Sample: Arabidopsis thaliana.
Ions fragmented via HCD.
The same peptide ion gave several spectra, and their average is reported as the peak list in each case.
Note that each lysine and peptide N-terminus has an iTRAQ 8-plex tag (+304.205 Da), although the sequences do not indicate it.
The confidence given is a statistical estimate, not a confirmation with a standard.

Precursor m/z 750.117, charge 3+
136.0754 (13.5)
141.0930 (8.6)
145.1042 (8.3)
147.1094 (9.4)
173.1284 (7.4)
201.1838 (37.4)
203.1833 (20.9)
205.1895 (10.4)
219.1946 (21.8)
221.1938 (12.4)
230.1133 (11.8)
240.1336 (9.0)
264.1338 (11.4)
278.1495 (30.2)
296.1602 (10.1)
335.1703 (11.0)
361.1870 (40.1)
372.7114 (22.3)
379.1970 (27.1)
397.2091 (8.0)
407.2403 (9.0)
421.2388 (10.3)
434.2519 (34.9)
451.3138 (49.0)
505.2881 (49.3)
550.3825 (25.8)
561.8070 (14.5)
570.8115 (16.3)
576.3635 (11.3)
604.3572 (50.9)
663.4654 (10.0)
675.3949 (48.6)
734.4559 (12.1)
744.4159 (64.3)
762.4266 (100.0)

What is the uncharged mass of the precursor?
Applying (m/z − 1.00728) × 3 yields 2247.329 Da.

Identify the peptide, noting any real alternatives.
EAVASPPTTVVSAALVK [near certain]

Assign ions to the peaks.
451.3138 is y1 +K; 550.3825 is y2 +V; 663.4654 is y3 +L; 434.2519 is b1 +E; 505.2881 is b2 +A; 604.3572 is b3 +V; 675.3949 is b4 +A; 762.4266 is b5 +S; 576.3635 is a3; 230.1133 is internal-SAA; 278.1495 is internal-PPT-H2O; 296.1602 is internal-PPT; 397.2091 is internal-PPTT

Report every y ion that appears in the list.
y1, y2 and y3.

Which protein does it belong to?
Polyprotein of EF-Ts, chloroplastic (PETs, Q9SZD6), residues 747 to 763.

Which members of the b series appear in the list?
b1, b2, b3, b4 and b5.

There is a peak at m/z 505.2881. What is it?
mz=505.2881; ion=b2; description=the first 2 residues (EA), charge 1+